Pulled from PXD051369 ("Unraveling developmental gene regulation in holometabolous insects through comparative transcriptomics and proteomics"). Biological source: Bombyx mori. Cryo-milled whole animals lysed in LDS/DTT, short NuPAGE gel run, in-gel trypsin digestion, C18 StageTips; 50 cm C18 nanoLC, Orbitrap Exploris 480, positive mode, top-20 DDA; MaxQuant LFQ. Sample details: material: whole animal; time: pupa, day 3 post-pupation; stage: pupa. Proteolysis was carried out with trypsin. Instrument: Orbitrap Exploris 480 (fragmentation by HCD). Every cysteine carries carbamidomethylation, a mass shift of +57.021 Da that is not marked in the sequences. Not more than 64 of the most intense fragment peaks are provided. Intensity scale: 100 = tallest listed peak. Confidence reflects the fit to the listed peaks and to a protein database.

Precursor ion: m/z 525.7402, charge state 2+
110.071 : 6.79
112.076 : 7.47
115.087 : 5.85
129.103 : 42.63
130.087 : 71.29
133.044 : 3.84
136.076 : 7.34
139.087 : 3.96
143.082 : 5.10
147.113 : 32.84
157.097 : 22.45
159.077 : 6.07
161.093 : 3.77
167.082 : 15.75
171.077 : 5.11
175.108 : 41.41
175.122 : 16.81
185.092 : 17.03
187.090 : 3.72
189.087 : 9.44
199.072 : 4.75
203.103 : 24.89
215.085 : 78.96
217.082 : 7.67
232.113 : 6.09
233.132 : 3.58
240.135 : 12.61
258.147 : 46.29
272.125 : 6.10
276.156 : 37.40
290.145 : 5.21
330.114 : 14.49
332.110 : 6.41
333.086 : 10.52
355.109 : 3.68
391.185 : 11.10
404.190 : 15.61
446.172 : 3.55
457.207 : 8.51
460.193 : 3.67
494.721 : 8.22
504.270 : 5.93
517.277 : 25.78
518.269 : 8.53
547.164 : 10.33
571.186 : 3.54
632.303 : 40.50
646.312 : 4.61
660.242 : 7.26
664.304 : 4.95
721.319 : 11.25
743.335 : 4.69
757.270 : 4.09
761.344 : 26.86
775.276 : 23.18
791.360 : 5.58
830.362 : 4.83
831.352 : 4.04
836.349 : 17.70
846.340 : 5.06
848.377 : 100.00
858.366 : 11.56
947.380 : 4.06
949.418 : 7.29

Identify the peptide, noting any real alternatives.
1. TTSEDINDR: near certain, 99%

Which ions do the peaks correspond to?
| m/z | ion |
|---|---|
| 175.108 | a2 |
| 175.122 | y1 |
| 185.092 | b2-H2O |
| 203.103 | b2 |
| 272.125 | b3-H2O |
| 290.145 | y2 |
| 332.110 | internal SED |
| 404.190 | y3 |
| 517.277 | y4 |
| 632.303 | y5 |
| 743.335 | b7-H2O |
| 761.344 | b7 |
| 830.362 | y7-H2O |
| 831.352 | y7-NH3 |
| 848.377 | y7 |
| 949.418 | y8 |

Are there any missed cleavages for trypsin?
Zero missed sites.